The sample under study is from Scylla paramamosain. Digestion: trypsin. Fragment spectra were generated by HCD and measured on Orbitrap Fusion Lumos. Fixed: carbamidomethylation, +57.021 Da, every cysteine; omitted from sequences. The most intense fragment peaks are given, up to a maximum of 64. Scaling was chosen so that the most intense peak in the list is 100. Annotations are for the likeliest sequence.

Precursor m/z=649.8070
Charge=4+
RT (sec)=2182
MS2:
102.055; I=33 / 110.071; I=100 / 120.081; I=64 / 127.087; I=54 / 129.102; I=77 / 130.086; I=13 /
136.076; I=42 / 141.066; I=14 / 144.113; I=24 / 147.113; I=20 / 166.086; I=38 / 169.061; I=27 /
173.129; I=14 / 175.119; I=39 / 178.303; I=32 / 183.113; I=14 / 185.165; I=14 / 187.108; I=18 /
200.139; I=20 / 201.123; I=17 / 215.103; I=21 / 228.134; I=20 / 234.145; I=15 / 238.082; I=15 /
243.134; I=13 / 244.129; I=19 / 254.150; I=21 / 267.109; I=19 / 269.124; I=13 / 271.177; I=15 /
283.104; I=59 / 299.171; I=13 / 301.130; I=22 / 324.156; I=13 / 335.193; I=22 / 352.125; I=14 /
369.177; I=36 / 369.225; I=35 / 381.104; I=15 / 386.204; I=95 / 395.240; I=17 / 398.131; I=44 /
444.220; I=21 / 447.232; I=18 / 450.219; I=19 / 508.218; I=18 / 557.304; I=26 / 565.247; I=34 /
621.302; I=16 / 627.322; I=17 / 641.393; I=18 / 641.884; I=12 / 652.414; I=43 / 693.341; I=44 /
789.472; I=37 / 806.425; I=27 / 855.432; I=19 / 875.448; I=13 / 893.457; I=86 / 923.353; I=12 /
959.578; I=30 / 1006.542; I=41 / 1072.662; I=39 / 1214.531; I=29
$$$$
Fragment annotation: 147.113: y1 | 234.145: y2 | 335.193: y3 | 450.219: y4 | 565.247: y5 | 693.341: y6 | 806.425: y7 | 893.457: y8 | 447.232: y8²⁺ | 1006.542: y9 | 129.102: y1-H2O | 130.086: y1-NH3 | 875.448: y8-H2O | 169.061: b2-H2O | 283.104: b3-H2O | 398.131: b4-H2O | 102.055: a1 | 244.129: internal-SGV | 110.071: Imm-H | 136.076: Imm-Y
Call: EGNDLYHEM[+15.9949]IESGVISLKDDTSK
Estimated confidence: highly likely, 90%
PTMs: oxidation on M9; Calculated mass: 2595.2010 Da; Error: -0.8 ppm; Explained intensity: 41%; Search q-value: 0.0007; From protein: ATP synthase subunit beta (O3P69_008867, A0AAW0TPS3); Protein positions: 239-261; Stretches of unproven order: E1-V14